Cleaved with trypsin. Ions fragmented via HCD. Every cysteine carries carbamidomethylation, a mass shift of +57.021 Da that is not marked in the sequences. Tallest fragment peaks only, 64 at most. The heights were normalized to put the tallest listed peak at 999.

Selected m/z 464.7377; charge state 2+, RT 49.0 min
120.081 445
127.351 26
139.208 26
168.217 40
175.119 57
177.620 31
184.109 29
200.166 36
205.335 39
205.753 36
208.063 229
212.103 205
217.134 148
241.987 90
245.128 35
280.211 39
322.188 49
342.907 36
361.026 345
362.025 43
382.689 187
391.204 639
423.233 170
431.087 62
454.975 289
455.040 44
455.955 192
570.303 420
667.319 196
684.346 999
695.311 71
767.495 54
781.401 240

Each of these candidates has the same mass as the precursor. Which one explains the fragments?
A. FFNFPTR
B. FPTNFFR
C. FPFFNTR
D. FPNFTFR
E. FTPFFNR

Pick D, FPNFTFR.

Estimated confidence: 99%
Peak assignments: 120.081 F immonium, 175.119 y1, 184.109 internal PN-CO, 212.103 internal PN, 217.134 a2, 245.128 b2, 322.188 y2, 382.689 y6-NH3(2+), 391.204 y6(2+), 423.233 y3, 570.303 y4, 667.319 y5-NH3, 684.346 y5, 781.401 y6